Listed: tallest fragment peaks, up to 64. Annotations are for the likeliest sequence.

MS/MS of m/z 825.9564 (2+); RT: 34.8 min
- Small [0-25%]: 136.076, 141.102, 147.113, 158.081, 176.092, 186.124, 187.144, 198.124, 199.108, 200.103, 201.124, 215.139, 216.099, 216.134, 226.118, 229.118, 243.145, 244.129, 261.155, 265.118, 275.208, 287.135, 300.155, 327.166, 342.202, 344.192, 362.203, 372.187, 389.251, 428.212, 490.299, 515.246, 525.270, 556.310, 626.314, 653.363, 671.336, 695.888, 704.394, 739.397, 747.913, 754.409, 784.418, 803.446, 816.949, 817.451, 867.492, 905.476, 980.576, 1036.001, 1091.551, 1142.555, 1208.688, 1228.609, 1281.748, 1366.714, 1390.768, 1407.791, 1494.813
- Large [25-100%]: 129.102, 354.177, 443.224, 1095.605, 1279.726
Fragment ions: a(1) 129.10 | b(4) 443.22 | y(11) 1279.73 | y(9) 1095.61 | b(3)-H2O 354.18 | y(6) 754.41 | y(10) 1208.69 | y(7) 867.49 | b(6) 671.34 | b(2) 244.13 | y(8) 980.58 | y(4) 490.30 | b(2)-H2O 226.12 | y(13) 1494.81 | y(5) 653.36 | b(3) 372.19 | y(12) 1407.79 | a(2) 216.13 | parent-NH3++ 817.45 | SQ internal 216.10 | y(12)++ 704.39 | LT-CO internal 187.14 | SQA internal 287.14 | y(12)-NH3 1390.77 | y(13)++ 747.91 | y(3) 389.25 | NK internal 243.15 | b(5) 556.31 | b(7) 784.42 | parent-H2O++ 816.95 | QALD internal 428.21 | y(2) 275.21 | LD internal 229.12 | LD-CO internal 201.12 | LT internal 215.14 | QA internal 200.10 | a(3) 344.19 | LDI internal 342.20 | y(1) 147.11 | TY internal 265.12 | Imm-Y 136.08 | y(13)-NH3++ 739.40 | ALD internal 300.16 | y(12)-NH3++ 695.89
Rank 1: (cam)-VSQALDILTYTNKK - 90%
PTMs: carbamidomethylation on the N-terminus; Elemental formula: C73H123N19O24; Calculated mass: 1649.8988 Da; Error: -0.4 ppm; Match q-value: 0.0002; Precursor neutral mass: 1649.898 Da; Stretches of unproven order: none

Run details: Conditions of this sample: method: data-dependent acquisition. The digest was prepared with trypsin. Acquired with HCD fragmentation.